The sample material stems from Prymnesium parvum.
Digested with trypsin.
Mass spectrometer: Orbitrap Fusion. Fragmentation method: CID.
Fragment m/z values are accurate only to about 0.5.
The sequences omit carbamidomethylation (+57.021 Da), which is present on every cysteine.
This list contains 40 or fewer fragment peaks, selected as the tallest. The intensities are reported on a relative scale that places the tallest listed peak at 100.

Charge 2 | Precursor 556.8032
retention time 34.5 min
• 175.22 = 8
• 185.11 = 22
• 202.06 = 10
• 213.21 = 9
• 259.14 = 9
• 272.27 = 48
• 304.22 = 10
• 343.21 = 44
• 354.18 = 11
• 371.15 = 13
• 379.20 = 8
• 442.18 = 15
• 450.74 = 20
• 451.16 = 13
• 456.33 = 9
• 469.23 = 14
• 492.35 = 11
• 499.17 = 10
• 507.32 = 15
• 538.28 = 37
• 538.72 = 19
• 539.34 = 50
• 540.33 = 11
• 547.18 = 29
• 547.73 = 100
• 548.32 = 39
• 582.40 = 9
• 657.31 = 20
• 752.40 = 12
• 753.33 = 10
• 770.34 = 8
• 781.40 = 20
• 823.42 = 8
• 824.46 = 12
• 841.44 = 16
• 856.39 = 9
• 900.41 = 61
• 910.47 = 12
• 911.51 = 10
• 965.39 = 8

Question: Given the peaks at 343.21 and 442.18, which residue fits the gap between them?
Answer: The interval measures 98.97 and matches valine (V), residue mass 99.07.

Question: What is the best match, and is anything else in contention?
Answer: VINENTVAPR
Certainty: 0.99

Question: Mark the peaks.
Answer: 175.22 = y1 | 185.11 = a2 | 213.21 = b2 | 272.27 = y2 or y5++ | 343.21 = y3 | 442.18 = y4 | 450.74 = y8++ | 456.33 = b4 | 507.32 = y9++ | 547.73 = p-H2O++ | 657.31 = y6 | 752.40 = b7-H2O | 770.34 = b7 | 823.42 = b8-H2O | 824.46 = b8-NH3 | 841.44 = b8 | 900.41 = y8 | 910.47 = a9

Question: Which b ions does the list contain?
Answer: b2, b4, b7 and b8.

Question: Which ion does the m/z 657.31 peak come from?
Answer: The signal at m/z 657.31 is annotated y6: the last 6 residues (NTVAPR), charge 1+.